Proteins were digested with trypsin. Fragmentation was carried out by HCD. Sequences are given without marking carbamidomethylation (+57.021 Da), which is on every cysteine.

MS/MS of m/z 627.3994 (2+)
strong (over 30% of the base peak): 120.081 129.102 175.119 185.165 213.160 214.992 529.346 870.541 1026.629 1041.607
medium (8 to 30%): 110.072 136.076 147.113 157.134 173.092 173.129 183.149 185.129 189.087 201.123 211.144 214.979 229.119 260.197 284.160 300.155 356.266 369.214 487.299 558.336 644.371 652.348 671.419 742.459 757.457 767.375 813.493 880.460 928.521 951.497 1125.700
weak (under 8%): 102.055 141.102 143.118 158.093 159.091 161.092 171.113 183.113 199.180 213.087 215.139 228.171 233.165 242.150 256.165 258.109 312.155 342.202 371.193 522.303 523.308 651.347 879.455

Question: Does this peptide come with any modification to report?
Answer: No.

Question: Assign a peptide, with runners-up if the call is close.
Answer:
#1 KVGVLLDILQR, 99%

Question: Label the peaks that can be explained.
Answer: 175.119 = y1, 529.346 = y4, 644.371 = y5, 757.457 = y6, 870.541 = y7, 1026.629 = y9, 1125.700 = y10, 228.171 = b2, 158.093 = y1-NH3, 211.144 = b2-NH3, 256.165 = internal VGV, 342.202 = internal LLD
Likely interfering peptide: LVLDAALALQAR [z=2] - 213.160 = b2, 487.299 = y4, 558.336 = y5, 671.419 = y6, 742.459 = y7, 813.493 = y8, 928.521 = y9, 1041.607 = y10